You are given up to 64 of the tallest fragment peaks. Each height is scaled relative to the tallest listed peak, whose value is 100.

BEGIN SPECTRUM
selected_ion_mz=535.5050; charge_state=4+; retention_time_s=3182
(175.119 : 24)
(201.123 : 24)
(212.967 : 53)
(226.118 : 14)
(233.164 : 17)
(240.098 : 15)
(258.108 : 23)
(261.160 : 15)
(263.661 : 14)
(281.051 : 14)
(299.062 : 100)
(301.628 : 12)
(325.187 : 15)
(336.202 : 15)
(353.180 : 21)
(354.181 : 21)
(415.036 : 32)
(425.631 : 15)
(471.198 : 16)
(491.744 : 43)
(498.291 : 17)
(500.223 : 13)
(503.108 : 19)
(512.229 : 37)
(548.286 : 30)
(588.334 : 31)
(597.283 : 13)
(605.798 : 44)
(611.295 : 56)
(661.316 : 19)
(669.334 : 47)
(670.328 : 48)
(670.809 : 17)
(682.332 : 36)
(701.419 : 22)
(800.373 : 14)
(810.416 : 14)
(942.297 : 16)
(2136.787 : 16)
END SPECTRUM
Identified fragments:
175.119 y1+
512.229 y3+
611.295 y4+
682.332 y5+
491.744 y8++
548.286 y9++
605.798 y10++
670.328 y11++
336.202 b3+
669.334 b6+
800.373 b7+
597.283 y10-NH3++
661.316 y11-H2O++
471.198 internal-HAFD
Candidate peptides:
1) VVHAFDMEDLGDKAVYC[+71.0371]R (99%)
Elemental formula: C93H143N25O29S2
Calculated monoisotopic mass: 2137.9925 Da
Intensity explained: 44%
Bonds covered: 10 of 17
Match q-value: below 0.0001
Observed mass: 2137.991 Da

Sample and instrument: The biological source of the sample is Bos taurus. The sample: strain: German Holstein; material: kidney cortex and medulla; medium: total mixed ration, 15% crude protein. Proteins were proteolysed with trypsin. Instrument: Q Exactive HF.